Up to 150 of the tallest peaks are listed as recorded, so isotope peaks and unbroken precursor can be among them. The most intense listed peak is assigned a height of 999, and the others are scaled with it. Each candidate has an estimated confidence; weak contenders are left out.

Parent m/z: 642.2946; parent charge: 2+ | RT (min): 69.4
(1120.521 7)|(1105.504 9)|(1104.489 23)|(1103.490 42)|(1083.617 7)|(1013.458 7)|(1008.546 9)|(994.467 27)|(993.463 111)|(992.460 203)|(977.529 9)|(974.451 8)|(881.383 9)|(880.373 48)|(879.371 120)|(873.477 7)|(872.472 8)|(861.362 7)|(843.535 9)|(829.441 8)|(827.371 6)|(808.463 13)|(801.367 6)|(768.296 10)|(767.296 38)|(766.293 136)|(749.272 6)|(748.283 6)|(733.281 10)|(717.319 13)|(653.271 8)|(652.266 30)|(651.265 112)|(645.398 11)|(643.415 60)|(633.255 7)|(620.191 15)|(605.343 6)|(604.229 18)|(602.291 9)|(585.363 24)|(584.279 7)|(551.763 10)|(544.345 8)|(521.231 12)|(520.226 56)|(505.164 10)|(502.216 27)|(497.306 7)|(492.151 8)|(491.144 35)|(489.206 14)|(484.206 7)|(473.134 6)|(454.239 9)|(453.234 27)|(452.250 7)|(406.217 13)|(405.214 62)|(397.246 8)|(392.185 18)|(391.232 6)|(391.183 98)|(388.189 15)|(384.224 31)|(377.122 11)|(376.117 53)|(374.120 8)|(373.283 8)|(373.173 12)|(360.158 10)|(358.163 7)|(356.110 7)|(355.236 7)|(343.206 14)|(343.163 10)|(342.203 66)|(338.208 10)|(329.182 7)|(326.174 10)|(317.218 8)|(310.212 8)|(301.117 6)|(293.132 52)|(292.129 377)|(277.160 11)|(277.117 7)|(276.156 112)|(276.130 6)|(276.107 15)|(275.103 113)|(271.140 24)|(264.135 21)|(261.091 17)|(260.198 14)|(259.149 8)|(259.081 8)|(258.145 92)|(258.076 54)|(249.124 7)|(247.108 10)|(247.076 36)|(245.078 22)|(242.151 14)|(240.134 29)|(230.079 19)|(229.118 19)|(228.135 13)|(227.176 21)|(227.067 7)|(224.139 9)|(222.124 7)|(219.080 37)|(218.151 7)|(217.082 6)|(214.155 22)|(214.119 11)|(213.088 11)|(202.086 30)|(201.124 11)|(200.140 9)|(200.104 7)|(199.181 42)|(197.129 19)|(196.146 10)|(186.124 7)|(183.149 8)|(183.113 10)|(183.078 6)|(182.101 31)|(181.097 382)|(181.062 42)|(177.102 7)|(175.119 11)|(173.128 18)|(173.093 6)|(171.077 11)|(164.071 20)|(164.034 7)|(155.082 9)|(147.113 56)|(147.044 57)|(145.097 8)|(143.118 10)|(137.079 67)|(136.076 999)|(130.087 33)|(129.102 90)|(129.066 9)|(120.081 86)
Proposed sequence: YQLIDMEDEK
Assignment confidence: firm
PTMs: none | Formula: C55H86N12O21S | Calculated monoisotopic mass: 1282.5751 Da | Mass error: -0.4 ppm | Explained intensity: 71% | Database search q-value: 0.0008
Fragment assignments: y1 (147.113); y2 (276.156); y3 (391.183); y4 (520.226); y5 (651.265); y6 (766.293); y7 (879.371); y8 (992.460); y9 (1120.521); b2 (292.129); b3 (405.214); y1-H2O (129.102); y1-NH3 (130.087); y2-H2O (258.145); y3-H2O (373.173); y4-H2O (502.216); y5-H2O (633.255); y6-H2O (748.283); y6-NH3 (749.272); y7-H2O (861.362); y8-H2O (974.451); y9-NH3 (1103.490); y9-H2O++ (551.763); b2-NH3 (275.103); b3-NH3 (388.189); a2 (264.135); int LI-CO (199.181); int ID-CO (201.124); int QL-CO (214.155); int ED-CO (217.082); int DM-CO (219.080); int ED-H2O (227.067); int LI (227.176); int ID (229.118); int QL (242.151); int ED (245.078); int DM (247.076); int ME (261.091); int LID (342.203); int QLI (355.236); int EDE-H2O (356.110); int IDM (360.158); int EDE (374.120); int DME (376.117); int DMED (491.144); int MEDE (505.164); Imm-Y (136.076); Imm-Y M+1 (137.079); y2-H2O M+1 (259.149); b2-NH3 M+1 (276.107); y2 M+1 (277.160); b2 M+1 (293.132); int LID M+1 (343.206); int DME M+1 (377.122); y3 M+1 (392.185); b3 M+1 (406.217); int DMED M+1 (492.151); y4 M+1 (521.231); y5 M+1 (652.266); y5 M+2 (653.271); y6 M+1 (767.296); y6 M+2 (768.296); y7 M+1 (880.373); y7 M+2 (881.383); y8 M+1 (993.463); y8 M+2 (994.467); y9-NH3 M+1 (1104.489)

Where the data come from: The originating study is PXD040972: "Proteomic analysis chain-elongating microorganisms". Experimental condition: organism: Clostridium kluyveri-dominated enrichment culture; material: cell pellet; medium: mineral medium. The proteins were cleaved with trypsin. Fragmentation was carried out by HCD, with Q Exactive as the instrument.